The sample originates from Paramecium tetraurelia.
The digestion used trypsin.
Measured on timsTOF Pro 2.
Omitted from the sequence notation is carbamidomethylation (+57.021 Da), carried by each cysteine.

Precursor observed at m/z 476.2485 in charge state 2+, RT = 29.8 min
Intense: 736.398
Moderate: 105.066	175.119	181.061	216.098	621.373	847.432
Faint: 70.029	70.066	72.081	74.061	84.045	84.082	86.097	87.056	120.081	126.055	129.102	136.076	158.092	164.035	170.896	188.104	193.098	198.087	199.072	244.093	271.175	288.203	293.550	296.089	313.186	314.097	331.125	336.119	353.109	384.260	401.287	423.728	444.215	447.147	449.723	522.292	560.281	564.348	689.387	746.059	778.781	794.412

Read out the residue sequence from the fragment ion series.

From precursor m/z 476.2485 and charge 2+, the neutral mass comes to 950.482 Da.

y series from the C-terminal end, starting value H2O + H+ (19.018):
y1 175.119: +156.101 = R
y2 288.203: +113.084 = L/I
y3 401.287: +113.084 = L/I
y4 564.348: +163.061 = Y
y5 621.373: +57.025 = G
y6 736.398: +115.025 = D
From: last y ion; to: whole peptide (MH+); difference: 215.09 = a gap (could be N + T, or Q + S, in either order)

In the b series, reading runs from the N-terminus and begins at a proton (1.007):
b2 216.098: +215.091 = a gap (could be N + T, or Q + S, in either order)
b3 331.125: +115.027 = D

Combined: (215.091 Da)DGYLLR. These steps give only the mass of each gap. Each L may be isoleucine.

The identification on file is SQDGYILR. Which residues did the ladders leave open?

215.091: SQ, 215.091 by calculation
The whole peptide comes to 950.482 Da, against 950.482 measured.

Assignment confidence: confident, 99%
Marked peaks:
175.119,y1
288.203,y2
401.287,y3
564.348,y4
621.373,y5
736.398,y6
216.098,b2
331.125,b3
158.092,y1-17
271.175,y2-17
384.260,y3-17
847.432,y7-17
423.728,y7-18^2
198.087,b2-18
199.072,b2-17
314.097,b3-17
188.104,a2
244.093,int QD
336.119,int DGY
84.045,Q-17 immonium
86.097,L/I immonium
136.076,Y immonium